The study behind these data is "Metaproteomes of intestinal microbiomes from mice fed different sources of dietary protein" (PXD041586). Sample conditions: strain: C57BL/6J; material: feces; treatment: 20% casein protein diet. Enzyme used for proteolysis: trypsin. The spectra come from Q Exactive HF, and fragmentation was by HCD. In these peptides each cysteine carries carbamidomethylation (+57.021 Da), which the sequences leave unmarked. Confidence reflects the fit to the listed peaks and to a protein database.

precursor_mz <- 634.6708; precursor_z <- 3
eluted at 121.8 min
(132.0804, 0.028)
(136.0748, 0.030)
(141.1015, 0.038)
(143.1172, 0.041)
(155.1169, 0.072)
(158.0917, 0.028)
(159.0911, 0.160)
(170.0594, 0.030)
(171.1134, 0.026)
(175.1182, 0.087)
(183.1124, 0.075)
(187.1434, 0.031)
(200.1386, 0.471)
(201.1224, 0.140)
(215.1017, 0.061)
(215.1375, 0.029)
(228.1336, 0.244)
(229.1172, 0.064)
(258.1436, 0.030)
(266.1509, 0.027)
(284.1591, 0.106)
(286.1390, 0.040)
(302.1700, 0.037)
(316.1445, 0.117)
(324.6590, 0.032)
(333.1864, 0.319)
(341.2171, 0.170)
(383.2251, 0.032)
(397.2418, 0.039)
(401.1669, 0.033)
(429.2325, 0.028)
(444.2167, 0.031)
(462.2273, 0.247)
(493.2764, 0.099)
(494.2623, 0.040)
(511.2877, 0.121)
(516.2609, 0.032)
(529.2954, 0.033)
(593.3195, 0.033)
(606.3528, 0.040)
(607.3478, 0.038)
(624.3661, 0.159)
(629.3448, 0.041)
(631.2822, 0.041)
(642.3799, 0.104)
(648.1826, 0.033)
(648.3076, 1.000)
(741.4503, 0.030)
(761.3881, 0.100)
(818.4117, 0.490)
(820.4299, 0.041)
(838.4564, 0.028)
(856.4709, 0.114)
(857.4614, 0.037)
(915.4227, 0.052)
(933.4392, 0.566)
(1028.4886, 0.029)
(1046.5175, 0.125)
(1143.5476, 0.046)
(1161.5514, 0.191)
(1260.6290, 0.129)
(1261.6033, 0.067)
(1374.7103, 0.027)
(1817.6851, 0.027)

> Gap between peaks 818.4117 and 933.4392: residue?
Delta = 115.0275; match: asparagine (N) with deamidation (residue mass 115.0269).

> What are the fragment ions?
y1 175.1182; y3 333.1864; y4 462.2273; y5 648.3076; y5++ 324.6590; y6 761.3881; y7 818.4117; y8 933.4392; y9 1046.5175; y10 1161.5514; y11 1260.6290; b2 228.1336; b3 341.2171; b5 529.2954; b6 642.3799; b7 741.4503; b8 856.4709; y1-NH3 158.0917; y4-H2O 444.2167; y5-NH3 631.2822; y5-NH3++ 316.1445; y8-H2O 915.4227; y10-H2O 1143.5476; b5-H2O 511.2877; b6-H2O 624.3661; b8-H2O 838.4564; a2 200.1386; internal-GI-CO 143.1172; internal-GI 171.1134; internal-LS-H2O 183.1124; internal-TI-CO 187.1434; internal-LS 201.1224; internal-VD 215.1017; internal-TI 215.1375; internal-DI 229.1172; internal-LST-H2O 284.1591; internal-IN[+0.9840]G 286.1390; internal-LST 302.1700; internal-DIN[+0.9840]G 401.1669; internal-TIVD 429.2325; imm W 159.0911

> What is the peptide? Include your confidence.
NILSTIVDIN[+0.9840]GIWEGTR
ID confidence: 99%

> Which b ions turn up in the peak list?
b2, b3, b5, b6, b7 and b8.